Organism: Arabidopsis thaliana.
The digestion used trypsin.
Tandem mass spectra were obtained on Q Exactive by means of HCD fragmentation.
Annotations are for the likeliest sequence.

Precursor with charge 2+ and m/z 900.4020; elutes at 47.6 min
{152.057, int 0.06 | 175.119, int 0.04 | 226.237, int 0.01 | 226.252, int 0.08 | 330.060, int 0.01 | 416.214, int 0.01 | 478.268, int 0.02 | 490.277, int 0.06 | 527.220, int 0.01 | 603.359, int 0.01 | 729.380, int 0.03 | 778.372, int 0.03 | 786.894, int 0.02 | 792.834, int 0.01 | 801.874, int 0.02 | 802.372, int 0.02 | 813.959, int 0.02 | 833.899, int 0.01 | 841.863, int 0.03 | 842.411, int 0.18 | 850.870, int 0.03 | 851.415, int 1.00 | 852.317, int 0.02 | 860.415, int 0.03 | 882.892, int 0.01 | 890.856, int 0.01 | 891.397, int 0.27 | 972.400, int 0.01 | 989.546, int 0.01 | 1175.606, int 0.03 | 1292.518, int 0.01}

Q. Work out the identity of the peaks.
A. 175.119 is y1+ | 490.277 is y4+ | 527.220 is b5-H3PO4+ | 603.359 is y5+ | 729.380 is y13-H3PO4++ | 778.372 is y13++ | 786.894 is y14-H3PO4++ | 851.415 is precursor-H3PO4++ | 891.397 is precursor-H2O++ | 989.546 is y8+ | 1175.606 is y10+ | 1292.518 is b11-H2O+

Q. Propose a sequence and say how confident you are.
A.
1. EDRGS(+79.97)GEEEKIPAFR (99%)

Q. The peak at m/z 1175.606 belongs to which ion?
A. The ion observed at m/z 1175.606 is y10+. It represents the last 10 residues (GEEEKIPAFR), charge 1+.

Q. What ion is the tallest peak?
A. At m/z 851.415: precursor-H3PO4++, corresponding to the whole peptide after loss of phosphoric acid.

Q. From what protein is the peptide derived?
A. (thale cress) hypothetical protein (At3g57930, A0A384KMG5), residues 17 to 31.